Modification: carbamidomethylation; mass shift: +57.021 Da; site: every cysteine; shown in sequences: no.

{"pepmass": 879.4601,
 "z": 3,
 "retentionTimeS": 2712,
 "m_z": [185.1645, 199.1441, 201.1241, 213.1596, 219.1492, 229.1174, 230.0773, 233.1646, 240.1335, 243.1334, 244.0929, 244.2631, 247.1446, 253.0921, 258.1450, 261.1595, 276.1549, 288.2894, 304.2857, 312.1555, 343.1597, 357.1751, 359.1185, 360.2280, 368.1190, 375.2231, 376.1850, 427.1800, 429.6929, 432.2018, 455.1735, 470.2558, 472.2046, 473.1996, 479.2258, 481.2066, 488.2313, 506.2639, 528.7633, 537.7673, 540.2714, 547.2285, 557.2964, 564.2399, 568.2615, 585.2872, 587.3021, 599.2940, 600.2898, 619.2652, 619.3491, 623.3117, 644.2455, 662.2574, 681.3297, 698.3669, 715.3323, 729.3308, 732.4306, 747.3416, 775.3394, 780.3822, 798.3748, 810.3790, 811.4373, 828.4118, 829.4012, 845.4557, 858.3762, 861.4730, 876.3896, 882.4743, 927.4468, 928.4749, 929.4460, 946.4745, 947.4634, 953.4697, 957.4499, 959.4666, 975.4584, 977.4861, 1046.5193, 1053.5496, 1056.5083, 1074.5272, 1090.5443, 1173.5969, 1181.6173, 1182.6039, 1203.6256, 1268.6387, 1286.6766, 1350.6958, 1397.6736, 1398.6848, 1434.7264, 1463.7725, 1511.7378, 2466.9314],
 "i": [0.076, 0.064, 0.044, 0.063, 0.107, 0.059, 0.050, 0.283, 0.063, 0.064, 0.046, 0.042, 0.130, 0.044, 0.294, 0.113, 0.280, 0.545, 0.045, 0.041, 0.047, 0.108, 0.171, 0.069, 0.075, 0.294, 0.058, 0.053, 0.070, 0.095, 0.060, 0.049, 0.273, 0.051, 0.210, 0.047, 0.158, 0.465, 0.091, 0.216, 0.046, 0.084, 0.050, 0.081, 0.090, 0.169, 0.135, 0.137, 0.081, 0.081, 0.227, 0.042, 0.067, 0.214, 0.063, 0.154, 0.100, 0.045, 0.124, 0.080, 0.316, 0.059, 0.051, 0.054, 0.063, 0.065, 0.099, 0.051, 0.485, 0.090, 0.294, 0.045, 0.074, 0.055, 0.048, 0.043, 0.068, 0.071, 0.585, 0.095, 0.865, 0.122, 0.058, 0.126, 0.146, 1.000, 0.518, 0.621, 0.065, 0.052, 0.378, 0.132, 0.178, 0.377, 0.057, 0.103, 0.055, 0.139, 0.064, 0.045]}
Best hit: FFHDDITVVVIFIDNELLMVEK (99%)
Modified residues: none; Molecular formula: C124H190N26O35S; Calculated mass: 2635.3608 Da; Explained intensity: 72%; Bond coverage: 17 of 21; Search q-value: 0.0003; Observed mass: 2635.358 Da
Peak annotations: 1074.5272 b9; 975.4584 b8; 1173.5969 b10; 957.4499 b8-H2O; 1090.5443 y9; 858.3762 b7-H2O; 506.2639 y4; 1203.6256 y10; 1350.6958 y11; 775.3394 b6; 375.2231 y3; 876.3896 b7; 258.1450 y2-H2O; 233.1646 int(IF-CO); 276.1549 y2; 472.2046 int(IDNE); 619.3491 y5; 537.7673 b9^2; 662.2574 b5; 479.2258 b8-H2O^2; 1286.6766 b11; 359.1185 int(DNE); 488.2313 b8^2; 1056.5083 b9-H2O; 1463.7725 y12; 587.3021 b10^2; 732.4306 y6; 261.1595 int(IF); 357.1751 int(NEL); 432.2018 b3; 528.7633 b9-H2O^2; 861.4730 y7; 547.2285 b4; 747.3416 a6; 185.1645 int(VI-CO); 368.1190 int(HDD); 429.6929 b7-H2O^2; 947.4634 a8; 644.2455 b5-H2O; 243.1334 int(EL); 199.1441 int(VV); 213.1596 int(VI); 229.1174 int(DI); 376.1850 int(FID); 230.0773 int(DN); 343.1597 int(IDN); 481.2066 int(HDDI); 244.0929 int(NE); 253.0921 int(HD); 201.1241 int(TV)
Likely co-fragmented peptide: FVLESQGNAIVGFYGR (2+), giving 247.1446 b2; 360.2280 b3; 599.2940 y5; 1053.5496 y10; 1268.6387 y12; 1397.6736 y13

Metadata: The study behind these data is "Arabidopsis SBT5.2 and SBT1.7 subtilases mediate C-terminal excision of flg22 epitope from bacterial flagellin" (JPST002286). Digestion enzyme: trypsin. Fragment spectra were generated by HCD and measured on Q Exactive.